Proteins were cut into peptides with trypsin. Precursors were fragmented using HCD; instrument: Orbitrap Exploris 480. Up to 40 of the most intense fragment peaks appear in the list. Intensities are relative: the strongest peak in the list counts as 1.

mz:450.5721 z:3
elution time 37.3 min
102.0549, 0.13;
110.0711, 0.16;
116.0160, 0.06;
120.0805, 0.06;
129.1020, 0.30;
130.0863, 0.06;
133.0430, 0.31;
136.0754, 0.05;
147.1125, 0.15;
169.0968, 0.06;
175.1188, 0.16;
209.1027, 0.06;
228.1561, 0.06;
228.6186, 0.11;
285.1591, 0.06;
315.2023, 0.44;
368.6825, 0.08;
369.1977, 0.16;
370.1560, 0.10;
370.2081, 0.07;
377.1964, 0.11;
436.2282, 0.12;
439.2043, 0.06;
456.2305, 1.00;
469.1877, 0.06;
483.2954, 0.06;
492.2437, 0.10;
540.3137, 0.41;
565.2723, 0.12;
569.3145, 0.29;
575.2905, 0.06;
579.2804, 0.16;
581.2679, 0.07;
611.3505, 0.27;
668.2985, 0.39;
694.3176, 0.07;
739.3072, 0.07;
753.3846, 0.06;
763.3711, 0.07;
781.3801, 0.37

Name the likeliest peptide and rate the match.
ISHSENLLSGHR
Confidence in the match: 90%

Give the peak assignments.
m/z 102.0549: immonium E
m/z 110.0711: immonium H
m/z 175.1188: y(1)
m/z 228.6186: y(4)++
m/z 285.1591: y(5)++
m/z 369.1977: y(3)
m/z 439.2043: y(4)-NH3
m/z 456.2305: y(4)
m/z 569.3145: y(5)
m/z 575.2905: y(10)++
m/z 668.2985: b(6)
m/z 753.3846: a(7)
m/z 763.3711: b(7)-H2O
m/z 781.3801: b(7)
Likely also present: HAMETSEEFNR, 3+, precursor 450.86. Ions: b(2) 209.1027, y(3) 436.2282, b(4) 469.1877, y(4) 565.2723, y(5) 694.3176